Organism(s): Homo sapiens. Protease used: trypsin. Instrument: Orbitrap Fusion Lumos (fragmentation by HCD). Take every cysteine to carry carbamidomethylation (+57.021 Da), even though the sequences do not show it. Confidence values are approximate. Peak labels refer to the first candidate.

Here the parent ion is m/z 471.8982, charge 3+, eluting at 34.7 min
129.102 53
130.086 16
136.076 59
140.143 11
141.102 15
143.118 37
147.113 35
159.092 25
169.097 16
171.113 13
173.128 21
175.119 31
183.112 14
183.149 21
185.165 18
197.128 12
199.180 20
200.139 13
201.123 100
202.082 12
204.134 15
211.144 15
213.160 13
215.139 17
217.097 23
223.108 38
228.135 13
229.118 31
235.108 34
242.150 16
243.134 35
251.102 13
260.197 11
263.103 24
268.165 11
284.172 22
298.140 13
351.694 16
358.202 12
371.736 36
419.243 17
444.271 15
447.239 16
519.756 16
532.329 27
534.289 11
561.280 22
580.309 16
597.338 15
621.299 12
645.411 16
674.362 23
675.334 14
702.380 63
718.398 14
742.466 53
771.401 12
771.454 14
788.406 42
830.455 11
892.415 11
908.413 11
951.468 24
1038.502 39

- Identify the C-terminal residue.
  Lysine [K].

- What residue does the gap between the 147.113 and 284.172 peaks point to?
  The residue mass of histidine (H) is 137.059, which matches the gap of 137.059.

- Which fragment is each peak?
  147.113 -> y1 +K, 284.172 -> y2 +H, 447.239 -> y3 +Y, 561.280 -> y4 +N, 674.362 -> y5 +L, 788.406 -> y6 +N, 951.468 -> y7 +Y, 1038.502 -> y8 +S, 519.756 -> y8++, 263.103 -> b2 +FD, 129.102 -> y1-H2O, 130.086 -> y1-NH3, 235.108 -> a2, 136.076 -> immonium Y

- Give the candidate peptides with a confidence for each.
  FDLSYNLNYHK, 99%

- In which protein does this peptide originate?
  Mitofusin-1 (MFN1, Q8IWA4), residues 501 to 511.

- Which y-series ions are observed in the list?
  y1, y2, y3, y4, y5, y6, y7 and y8.

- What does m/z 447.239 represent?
  The ion y3 gives the peak at m/z 447.239; it corresponds to the last 3 residues (YHK), charge 1+.